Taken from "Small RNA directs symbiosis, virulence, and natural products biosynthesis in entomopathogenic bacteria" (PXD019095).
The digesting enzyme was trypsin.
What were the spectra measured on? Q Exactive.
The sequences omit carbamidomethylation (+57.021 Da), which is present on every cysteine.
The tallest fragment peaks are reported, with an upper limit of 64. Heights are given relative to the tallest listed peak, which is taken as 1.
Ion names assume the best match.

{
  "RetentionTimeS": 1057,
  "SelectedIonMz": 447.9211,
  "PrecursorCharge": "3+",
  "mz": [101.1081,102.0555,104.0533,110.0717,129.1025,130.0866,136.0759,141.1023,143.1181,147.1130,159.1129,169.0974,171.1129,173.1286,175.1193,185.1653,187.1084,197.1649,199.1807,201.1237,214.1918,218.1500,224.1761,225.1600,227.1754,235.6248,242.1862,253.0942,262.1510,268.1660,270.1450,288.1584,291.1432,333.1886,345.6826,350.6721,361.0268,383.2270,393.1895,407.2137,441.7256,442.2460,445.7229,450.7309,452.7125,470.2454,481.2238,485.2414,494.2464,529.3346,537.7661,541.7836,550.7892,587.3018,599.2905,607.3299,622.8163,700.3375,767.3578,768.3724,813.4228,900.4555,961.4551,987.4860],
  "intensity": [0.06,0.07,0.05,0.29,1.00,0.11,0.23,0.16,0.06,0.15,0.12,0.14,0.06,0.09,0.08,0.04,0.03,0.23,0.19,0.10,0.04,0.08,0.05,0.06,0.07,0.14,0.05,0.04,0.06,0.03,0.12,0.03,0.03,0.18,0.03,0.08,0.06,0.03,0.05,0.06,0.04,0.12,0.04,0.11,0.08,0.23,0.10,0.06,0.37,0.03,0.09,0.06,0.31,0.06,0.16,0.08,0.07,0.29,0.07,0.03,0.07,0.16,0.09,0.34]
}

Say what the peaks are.
175.1193 [y1], 262.1510 [y2], 333.1886 [y3], 470.2454 [y4], 235.6248 [y4²⁺], 599.2905 [y5], 700.3375 [y6], 350.6721 [y6²⁺], 813.4228 [y7], 407.2137 [y7²⁺], 900.4555 [y8], 450.7309 [y8²⁺], 987.4860 [y9], 494.2464 [y9²⁺], 550.7892 [y10²⁺], 607.3299 [y11²⁺], 242.1862 [b2], 529.3346 [b5], 291.1432 [y5-H2O²⁺], 441.7256 [y8-H2O²⁺], 485.2414 [y9-H2O²⁺], 541.7836 [y10-H2O²⁺], 224.1761 [b2-H2O], 225.1600 [b2-NH3], 101.1081 [a1], 214.1918 [a2], 442.2460 [precursor-NH3³⁺], 173.1286 [internal IS-CO], 199.1807 [internal II-CO], 201.1237 [internal IS], 227.1754 [internal II], 270.1450 [internal ISS-H2O], 288.1584 [internal ISS], 102.0555 [immonium E], 110.0717 [immonium H]

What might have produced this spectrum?
- KIISSLTEHASR	0.99